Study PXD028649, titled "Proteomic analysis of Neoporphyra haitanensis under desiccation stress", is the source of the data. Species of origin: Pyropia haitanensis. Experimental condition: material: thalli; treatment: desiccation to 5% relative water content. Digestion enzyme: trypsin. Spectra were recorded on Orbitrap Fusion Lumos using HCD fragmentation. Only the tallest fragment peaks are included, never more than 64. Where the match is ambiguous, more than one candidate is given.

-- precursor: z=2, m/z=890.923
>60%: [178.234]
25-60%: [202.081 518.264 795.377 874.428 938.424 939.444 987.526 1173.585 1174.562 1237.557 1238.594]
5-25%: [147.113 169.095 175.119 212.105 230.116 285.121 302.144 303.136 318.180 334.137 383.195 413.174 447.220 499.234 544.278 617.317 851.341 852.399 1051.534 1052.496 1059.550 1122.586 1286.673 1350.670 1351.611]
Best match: SNTQLDALSSM(ox)VAEGNK (confidence 99%)
Elemental formula: C71H121N21O30S
Calculated monoisotopic mass: 1779.8309 Da
Explained intensity: 42%
Bond coverage: 9 of 16
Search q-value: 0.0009
Observed mass: 1779.831 Da
Residues whose order the peaks leave open: S1-N2, T3-Q4, D6-L8, S9-M11, G15-N16
Marked peaks:
- y1, 147.113
- b2, 202.081
- b3-H2O, 285.121
- y3, 318.180
- b4-H2O, 413.174
- y4, 447.220
- y5, 518.264
- b5, 544.278
- y6, 617.317
- y9-CH4SO, 874.428
- y9, 938.424
- y12-CH4SO, 1173.585
- y12, 1237.557
- y13, 1350.670